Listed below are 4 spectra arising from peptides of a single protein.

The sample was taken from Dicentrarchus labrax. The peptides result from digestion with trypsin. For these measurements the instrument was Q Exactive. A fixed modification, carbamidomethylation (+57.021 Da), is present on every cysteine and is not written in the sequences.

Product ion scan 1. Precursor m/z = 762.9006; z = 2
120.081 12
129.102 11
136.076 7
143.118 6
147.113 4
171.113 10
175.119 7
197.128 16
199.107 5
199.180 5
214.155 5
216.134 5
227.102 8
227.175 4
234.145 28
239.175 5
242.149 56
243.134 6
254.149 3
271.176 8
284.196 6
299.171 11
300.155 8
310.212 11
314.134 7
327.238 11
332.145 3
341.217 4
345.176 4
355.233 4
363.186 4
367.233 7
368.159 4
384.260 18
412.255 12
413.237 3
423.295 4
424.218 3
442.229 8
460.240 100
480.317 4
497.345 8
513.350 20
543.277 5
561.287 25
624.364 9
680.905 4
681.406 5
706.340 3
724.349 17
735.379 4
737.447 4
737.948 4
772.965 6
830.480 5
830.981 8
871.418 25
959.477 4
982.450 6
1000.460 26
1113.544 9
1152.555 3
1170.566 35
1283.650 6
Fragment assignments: y1 147.11, y2 234.15, y3 363.19, y4 460.24, y5 561.29, y6 724.35, y7 871.42, y8 1000.46, y9 1113.54, y10 1170.57, y11 1283.65, b3 242.15, b4 355.23, b5 412.26, y1-H2O 129.10, y2-H2O 216.13, y3-H2O 345.18, y4-H2O 442.23, y5-H2O 543.28, y6-H2O 706.34, y8-H2O 982.45, y10-H2O 1152.56, a3 214.16, a4 327.24, a5 384.26, internal-GL-CO 143.12, internal-GL 171.11, internal-TP 199.11, internal-LL-CO 199.18, internal-PE 227.10, internal-LL 227.18, internal-LE 243.13, internal-GLL 284.20, internal-GLE 300.16, internal-PES 314.13, internal-GLLG 341.22, internal-LGLE 413.24, imm(F) 120.08, imm(Y) 136.08
Peptide: AGLLGLEFYTPESK 99%

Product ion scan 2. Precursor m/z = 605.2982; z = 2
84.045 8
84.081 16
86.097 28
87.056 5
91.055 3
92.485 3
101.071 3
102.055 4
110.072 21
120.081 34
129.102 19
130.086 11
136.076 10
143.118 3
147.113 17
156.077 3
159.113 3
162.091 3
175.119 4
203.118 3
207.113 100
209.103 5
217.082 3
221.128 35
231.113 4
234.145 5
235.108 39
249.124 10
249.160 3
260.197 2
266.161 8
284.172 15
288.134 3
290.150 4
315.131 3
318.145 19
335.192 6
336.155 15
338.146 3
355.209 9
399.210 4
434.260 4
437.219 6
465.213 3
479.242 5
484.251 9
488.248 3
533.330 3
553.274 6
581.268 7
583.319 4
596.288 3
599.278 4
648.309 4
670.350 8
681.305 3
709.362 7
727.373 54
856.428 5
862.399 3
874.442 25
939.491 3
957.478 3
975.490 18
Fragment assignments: y1 147.11, y2 284.17, y3 355.21, y4 484.25, y5 583.32, y6 670.35, y7 727.37, y8 874.44, y9 975.49, y9 2+ 488.25, b2 235.11, b3 336.16, y1-H2O 129.10, y1-NH3 130.09, y2-H2O 266.16, y7-H2O 709.36, y8-H2O 856.43, y9-H2O 957.48, y9-H2O 2+ 479.24, y10-NH3 2+ 553.27, b3-H2O 318.15, b4-H2O 465.21, a2 207.11, precursor-H2O 2+ 596.29, internal-AH 209.10, internal-FT-CO 221.13, internal-FT-H2O 231.11, internal-FT 249.12, internal-EAH 338.15, imm(E-H2O) 84.05, imm(K-NH3) 84.08, imm(E) 102.06, imm(H) 110.07, imm(F) 120.08
Peptide: SFTFGSVEAHK 99%

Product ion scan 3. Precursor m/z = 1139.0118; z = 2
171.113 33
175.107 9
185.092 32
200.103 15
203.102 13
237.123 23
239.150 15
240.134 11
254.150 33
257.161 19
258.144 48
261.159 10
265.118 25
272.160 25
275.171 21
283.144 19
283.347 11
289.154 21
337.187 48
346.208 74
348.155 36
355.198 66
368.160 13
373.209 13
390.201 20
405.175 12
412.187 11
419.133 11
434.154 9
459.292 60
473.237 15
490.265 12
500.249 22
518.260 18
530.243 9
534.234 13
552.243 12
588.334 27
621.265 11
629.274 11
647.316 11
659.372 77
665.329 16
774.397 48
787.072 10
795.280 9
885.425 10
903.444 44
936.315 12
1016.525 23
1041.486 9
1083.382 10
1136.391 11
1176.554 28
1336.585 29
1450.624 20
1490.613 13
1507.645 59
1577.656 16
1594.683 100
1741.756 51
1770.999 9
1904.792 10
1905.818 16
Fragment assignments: y2 275.17, y3 346.21, y4 459.29, y5 588.33, y6 659.37, y7 774.40, y8 903.44, y9 1016.53, y10 1176.55, y11 1336.59, y12 1450.62, y13 1507.65, y14 1594.68, y15 1741.76, b2 171.11, b3 272.16, b4 373.21, y2-H2O 257.16, y2-NH3 258.14, y8-H2O 885.43, y13-NH3 1490.61, y14-NH3 1577.66, b3-H2O 254.15, b4-H2O 355.20, b5-H2O 518.26, b6-H2O 665.33, internal-TT-CO 175.11, internal-TT-H2O 185.09, internal-AQ 200.10, internal-TT 203.10, internal-TY-CO 237.12, internal-TY 265.12, internal-TYF 412.19, internal-SGNC 419.13, internal-CCL 434.15
Peptide: GITTYFSGNCCLEDAELAQK 99%

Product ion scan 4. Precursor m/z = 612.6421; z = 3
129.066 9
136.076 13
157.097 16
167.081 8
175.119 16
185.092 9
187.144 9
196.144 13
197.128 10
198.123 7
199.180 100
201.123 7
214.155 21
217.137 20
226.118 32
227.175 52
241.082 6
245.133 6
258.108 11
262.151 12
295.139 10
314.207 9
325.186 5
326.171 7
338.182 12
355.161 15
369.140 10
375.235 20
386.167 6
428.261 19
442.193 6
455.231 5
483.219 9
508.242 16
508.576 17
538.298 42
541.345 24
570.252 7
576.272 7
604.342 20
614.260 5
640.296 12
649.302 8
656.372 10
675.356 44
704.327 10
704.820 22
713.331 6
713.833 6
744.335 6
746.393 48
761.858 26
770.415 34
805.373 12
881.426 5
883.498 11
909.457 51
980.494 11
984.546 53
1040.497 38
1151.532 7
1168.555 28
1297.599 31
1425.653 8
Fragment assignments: y1 175.12, y2 262.15, y3 375.24, y4 538.30, y5 675.36, y5 2+ 338.18, y6 746.39, y7 909.46, y7 2+ 455.23, y8 1040.50, y9 1168.56, y10 1297.60, y10 2+ 649.30, y11 1425.65, y11 2+ 713.33, y12 2+ 761.86, y12 3+ 508.24, y13 2+ 805.37, b2 227.18, b3 314.21, y9-NH3 1151.53, y9-NH3 2+ 576.27, y10-H2O 2+ 640.30, y11-H2O 2+ 704.33, y11-NH3 2+ 704.82, a2 199.18, internal-SP-CO 157.10, internal-SP-H2O 167.08, internal-SP 185.09, internal-PQ-CO 198.12, internal-LS 201.12, internal-PQ 226.12, internal-QE 258.11, internal-PQE 355.16, internal-QEQ 386.17, internal-SPQE 442.19, internal-PQEQ 483.22, internal-PQEQM 614.26, imm(Y) 136.08, y12 3+ iso1 508.58, y11 2+ iso1 713.83
Peptide: LLSPQEQMYAHYLSR 99%

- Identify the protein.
  Dipeptidyl peptidase 3 (dpp3, A0A8C4DG59).

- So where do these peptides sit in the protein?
  LLSPQEQMYAHYLSR (84-98), GITTYFSGNCCLEDAELAQK (226-245), SFTFGSVEAHK (342-352), AGLLGLEFYTPESK (607-620).

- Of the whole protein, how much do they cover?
  Residues covered: 60; residues in the protein: 785; coverage: 8%.